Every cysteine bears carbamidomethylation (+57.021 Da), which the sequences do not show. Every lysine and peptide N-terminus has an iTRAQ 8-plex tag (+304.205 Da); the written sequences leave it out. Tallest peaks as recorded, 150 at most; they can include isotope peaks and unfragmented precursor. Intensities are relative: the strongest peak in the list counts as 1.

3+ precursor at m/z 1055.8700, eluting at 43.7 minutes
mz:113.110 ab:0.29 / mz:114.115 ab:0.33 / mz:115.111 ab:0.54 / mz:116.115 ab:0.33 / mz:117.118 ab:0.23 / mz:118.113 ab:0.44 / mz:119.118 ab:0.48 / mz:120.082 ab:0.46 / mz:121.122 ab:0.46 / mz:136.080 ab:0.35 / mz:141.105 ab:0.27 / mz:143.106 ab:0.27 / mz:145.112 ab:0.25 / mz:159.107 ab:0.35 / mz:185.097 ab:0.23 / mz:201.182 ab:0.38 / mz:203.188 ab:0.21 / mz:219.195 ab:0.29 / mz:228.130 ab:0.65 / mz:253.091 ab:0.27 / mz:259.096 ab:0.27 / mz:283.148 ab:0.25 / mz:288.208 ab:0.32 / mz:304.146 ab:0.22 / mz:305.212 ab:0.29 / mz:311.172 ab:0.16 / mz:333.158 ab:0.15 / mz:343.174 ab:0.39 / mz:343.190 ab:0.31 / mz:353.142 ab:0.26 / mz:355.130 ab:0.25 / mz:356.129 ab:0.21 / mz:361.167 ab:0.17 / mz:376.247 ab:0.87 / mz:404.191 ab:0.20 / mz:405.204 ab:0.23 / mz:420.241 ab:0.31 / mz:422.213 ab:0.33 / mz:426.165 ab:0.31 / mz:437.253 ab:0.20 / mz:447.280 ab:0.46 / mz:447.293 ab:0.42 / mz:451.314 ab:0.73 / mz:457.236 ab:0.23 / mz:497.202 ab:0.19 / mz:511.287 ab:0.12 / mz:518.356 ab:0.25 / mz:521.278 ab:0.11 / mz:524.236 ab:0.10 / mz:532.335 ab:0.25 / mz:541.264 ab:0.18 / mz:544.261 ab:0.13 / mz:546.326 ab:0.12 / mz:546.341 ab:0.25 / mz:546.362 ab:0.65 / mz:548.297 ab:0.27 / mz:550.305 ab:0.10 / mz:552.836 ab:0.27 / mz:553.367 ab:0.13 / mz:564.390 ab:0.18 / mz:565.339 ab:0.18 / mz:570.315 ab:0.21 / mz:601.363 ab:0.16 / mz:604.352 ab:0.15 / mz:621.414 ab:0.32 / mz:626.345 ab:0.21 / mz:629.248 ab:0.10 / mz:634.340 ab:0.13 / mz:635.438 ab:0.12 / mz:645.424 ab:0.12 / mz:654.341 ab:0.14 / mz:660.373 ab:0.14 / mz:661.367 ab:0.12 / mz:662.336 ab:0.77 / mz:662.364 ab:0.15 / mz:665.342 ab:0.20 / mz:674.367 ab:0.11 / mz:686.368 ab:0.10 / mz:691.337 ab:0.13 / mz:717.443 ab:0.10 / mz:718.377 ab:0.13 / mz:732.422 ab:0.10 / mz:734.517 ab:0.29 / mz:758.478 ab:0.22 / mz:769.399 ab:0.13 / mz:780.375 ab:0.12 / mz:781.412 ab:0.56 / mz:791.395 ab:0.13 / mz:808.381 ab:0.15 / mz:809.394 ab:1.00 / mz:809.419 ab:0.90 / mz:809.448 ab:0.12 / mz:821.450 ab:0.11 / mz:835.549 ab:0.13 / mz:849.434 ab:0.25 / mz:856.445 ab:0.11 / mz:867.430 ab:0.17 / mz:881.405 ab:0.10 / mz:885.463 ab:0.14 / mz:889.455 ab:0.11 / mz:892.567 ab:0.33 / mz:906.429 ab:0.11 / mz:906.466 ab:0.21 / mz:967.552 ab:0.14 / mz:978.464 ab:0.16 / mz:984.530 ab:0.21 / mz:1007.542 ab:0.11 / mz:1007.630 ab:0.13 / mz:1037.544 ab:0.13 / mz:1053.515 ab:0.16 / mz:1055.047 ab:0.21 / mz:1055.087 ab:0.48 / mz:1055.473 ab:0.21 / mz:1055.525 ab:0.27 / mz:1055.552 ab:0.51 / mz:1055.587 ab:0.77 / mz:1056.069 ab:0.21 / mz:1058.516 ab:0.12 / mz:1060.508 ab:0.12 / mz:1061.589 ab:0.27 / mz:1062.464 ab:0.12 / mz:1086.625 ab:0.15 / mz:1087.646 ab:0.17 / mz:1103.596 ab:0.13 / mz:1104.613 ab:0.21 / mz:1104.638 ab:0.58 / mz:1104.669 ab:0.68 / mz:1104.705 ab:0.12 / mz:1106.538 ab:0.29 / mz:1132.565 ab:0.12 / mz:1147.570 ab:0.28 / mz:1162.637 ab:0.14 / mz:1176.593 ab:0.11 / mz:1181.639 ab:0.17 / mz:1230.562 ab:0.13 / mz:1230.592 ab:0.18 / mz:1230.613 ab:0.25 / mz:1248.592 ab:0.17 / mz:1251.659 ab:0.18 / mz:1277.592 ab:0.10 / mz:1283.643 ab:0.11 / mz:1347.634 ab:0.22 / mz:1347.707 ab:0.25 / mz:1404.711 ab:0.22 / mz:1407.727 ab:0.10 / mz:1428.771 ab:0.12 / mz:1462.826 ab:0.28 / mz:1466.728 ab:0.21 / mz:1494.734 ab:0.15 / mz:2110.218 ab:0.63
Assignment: DQNFPPGSTVFYEQFPN(deam)GTLGLK
Chance of being right: 0.95
PTMs: deamidation on N17 | Molecular formula: C132[13C]14H217N33[15N]2O43 | Calculated monoisotopic mass: 3164.6280 Da | Precursor error: -12.6 ppm | Bonds covered: 15 of 22 | Observed mass: 3164.588 Da
Peak assignments: 809.42 b4, 662.34 b3, 451.31 y1, 1104.67 y8, 781.41 a4, 115.11 reporter, 119.12 reporter, 121.12 reporter, 118.11 reporter, 116.12 reporter, 114.12 reporter, 892.57 y6, 621.41 y3, 420.24 b1, 113.11 reporter, 305.21 intact tag, 734.52 y4, 1147.57 b8, 552.84 y8++, 548.30 b2, 1347.71 b10, 1230.61 b9-H2O, 117.12 reporter, 906.47 b5, 541.26 internal-PN(deam)GTLG, 1248.59 b9, 1087.65 y8-NH3, 1494.73 b11, 1086.63 y8-H2O, 634.34 a3, 791.40 b4-H2O, 835.55 y5

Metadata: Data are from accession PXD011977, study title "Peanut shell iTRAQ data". The sample was sourced from Arachis hypogaea. Recorded for this sample: run type: fraction series; material: shell; extract: high-pH reversed-phase peptide fraction; itraq channels: mixed treatment conditions. Protease used: trypsin. Acquired on TripleTOF 5600.